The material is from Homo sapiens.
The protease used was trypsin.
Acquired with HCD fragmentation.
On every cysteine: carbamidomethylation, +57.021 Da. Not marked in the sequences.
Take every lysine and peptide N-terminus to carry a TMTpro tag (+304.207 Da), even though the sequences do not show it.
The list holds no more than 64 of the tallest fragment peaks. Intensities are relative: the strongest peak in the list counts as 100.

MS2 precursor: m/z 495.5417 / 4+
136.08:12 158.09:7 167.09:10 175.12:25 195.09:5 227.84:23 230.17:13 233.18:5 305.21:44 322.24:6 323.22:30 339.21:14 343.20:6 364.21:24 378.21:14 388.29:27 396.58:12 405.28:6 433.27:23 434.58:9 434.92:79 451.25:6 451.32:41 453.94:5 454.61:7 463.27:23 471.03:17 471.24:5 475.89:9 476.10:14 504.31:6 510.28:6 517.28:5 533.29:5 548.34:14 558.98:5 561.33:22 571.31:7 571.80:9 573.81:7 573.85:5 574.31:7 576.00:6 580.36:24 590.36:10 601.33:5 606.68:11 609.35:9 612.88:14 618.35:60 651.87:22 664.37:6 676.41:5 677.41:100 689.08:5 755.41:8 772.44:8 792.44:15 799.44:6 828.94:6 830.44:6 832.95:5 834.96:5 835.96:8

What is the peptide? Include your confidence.
QAGGHKDPEK, 0.99

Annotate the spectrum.
y1	451.32
y2	580.36
y3	677.41
y3++	339.21
y4	792.44
y5++	612.88
y6+++	454.61
b1	433.27
b2	504.31
b3	561.33
b4	618.35
b5	755.41
b5++	378.21
b6+++	396.58
b7++	651.87
b7+++	434.92
b9+++	510.28
b4-NH3	601.33
a1	405.28
a4	590.36
int(GH-CO)	167.09
int(GH)	195.09
int(KD)	548.34
cleaved tag	305.21

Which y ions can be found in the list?
y1, y2, y3, y4, y5 and y6.

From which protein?
Tubulin-specific chaperone E (TBCE, Q15813), residues 395 to 404.

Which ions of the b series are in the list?
b1, b2, b3, b4, b5, b6, b7 and b9.

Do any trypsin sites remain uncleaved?
Cleavage was missed after K6, for a total of 1.